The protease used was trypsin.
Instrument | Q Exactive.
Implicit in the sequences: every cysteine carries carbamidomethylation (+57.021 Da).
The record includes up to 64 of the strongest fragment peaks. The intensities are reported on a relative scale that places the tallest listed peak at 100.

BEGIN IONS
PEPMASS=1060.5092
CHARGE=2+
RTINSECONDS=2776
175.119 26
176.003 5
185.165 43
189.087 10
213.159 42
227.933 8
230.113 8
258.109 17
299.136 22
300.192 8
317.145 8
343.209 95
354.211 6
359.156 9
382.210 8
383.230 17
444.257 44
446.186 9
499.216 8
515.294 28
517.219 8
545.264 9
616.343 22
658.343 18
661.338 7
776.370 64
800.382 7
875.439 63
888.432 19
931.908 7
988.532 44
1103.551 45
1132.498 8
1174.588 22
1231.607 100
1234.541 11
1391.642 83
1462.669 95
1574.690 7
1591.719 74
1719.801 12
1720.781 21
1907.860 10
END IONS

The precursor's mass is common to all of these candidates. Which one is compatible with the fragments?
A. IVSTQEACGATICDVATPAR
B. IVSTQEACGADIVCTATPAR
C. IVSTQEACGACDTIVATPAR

B; IVSTQEACGADIVCTATPAR. Series b and y, matched ions: 15 for A, 19 for B and 15 for C.

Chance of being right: 99%
Peak annotations: 175.119 (y1+) | 343.209 (y3+) | 444.257 (y4+) | 515.294 (y5+) | 616.343 (y6+) | 776.370 (y7+) | 875.439 (y8+) | 988.532 (y9+) | 1103.551 (y10+) | 1174.588 (y11+) | 1231.607 (y12+) | 1391.642 (y13+) | 1462.669 (y14+) | 1591.719 (y15+) | 1907.860 (y18+) | 213.159 (b2+) | 300.192 (b3+) | 658.343 (b6+) | 1132.498 (b11+) | 1574.690 (y15-NH3+) | 383.230 (b4-H2O+) | 185.165 (a2+) | 189.087 (internal-ST) | 230.113 (internal-TQ) | 258.109 (internal-QE) | 299.136 (internal-STQ-H2O) | 317.145 (internal-STQ) | 359.156 (internal-TQE) | 446.186 (internal-STQE)